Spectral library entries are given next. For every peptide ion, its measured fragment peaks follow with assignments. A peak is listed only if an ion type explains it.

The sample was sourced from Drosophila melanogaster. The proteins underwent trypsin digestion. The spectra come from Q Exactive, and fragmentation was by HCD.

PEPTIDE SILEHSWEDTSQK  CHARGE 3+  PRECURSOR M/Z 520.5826
101.071 ... 105 "imm Q"
102.055 ... 75 "imm E"
110.071 ... 382 "imm H"
129.102 ... 400 "y1-H2O"
130.086 ... 120 "y1-NH3"
147.112 ... 186 "y1"
173.128 ... 999 "a2"
201.123 ... 172 "b2"
258.144 ... 73 "y2-NH3"
380.193 ... 78 "LEH internal"
463.251 ... 103 "y4"
550.242 ... 70 "y9-H2O^2"
559.247 ... 116 "y9^2"
893.404 ... 79 "y7"
980.428 ... 125 "y8"
Certainty: 0.99

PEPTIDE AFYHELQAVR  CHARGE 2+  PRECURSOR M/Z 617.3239
101.071 ... 138 "imm Q"
110.072 ... 999 "imm H"
120.081 ... 505 "imm F"
136.076 ... 766 "imm Y"
158.092 ... 114 "y1-NH3"
175.119 ... 457 "y1"
191.118 ... 264 "a2"
215.139 ... 136 "EL-CO internal"
219.113 ... 167 "b2"
243.134 ... 136 "EL internal"
301.129 ... 140 "YH internal"
426.738 ... 343 "y7^2"
586.367 ... 288 "y5"
715.410 ... 452 "y6"
852.468 ... 337 "y7"
1015.531 ... 173 "y8"
Certainty: 0.99

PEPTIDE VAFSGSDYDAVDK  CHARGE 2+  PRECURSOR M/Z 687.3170
120.081 ... 999 "imm F"
129.102 ... 333 "y1-H2O"
130.086 ... 83 "y1-NH3"
136.075 ... 476 "imm Y"
143.118 ... 297 "a2"
147.112 ... 148 "y1"
171.112 ... 341 "b2"
207.112 ... 147 "FS-CO internal"
235.107 ... 102 "FS internal"
262.140 ... 122 "y2"
318.180 ... 47 "b3"
361.207 ... 69 "y3"
432.244 ... 135 "y4"
547.273 ... 62 "y5"
710.334 ... 90 "y6"
912.389 ... 68 "y8"
969.414 ... 208 "y9"
1056.444 ... 251 "y10"
1203.513 ... 85 "y11"
Certainty: 0.99

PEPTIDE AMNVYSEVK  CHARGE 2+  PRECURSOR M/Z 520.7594
102.055 ... 194 "imm E"
104.053 ... 143 "imm M"
129.102 ... 421 "y1-H2O"
130.086 ... 203 "y1-NH3"
136.076 ... 238 "imm Y"
147.113 ... 384 "y1"
175.090 ... 999 "a2"
186.123 ... 322 "NV-CO internal"
203.084 ... 304 "b2"
214.118 ... 170 "NV internal"
246.090 ... 95 "MN internal"
246.181 ... 273 "y2"
317.127 ... 221 "b3"
357.212 ... 108 "y3-H2O"
362.134 ... 144 "YSE-H2O internal"
377.180 ... 97 "NVY internal"
380.143 ... 122 "YSE internal"
462.255 ... 316 "y4"
625.319 ... 562 "y5"
724.387 ... 203 "y6"
821.407 ... 114 "y7-NH3"
838.429 ... 464 "y7"
Certainty: 0.99

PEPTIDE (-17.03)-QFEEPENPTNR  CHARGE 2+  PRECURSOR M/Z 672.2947
101.071 ... 199 "imm Q"
102.055 ... 475 "imm E"
120.081 ... 468 "imm F"
175.119 ... 396 "y1"
231.113 ... 353 "a2"
259.108 ... 174 "b2"
341.146 ... 211 "PEN internal"
388.149 ... 187 "b3"
414.203 ... 175 "y7^2"
487.262 ... 719 "y4"
601.305 ... 382 "y5"
730.346 ... 129 "y6"
827.401 ... 999 "y7"
Certainty: 0.99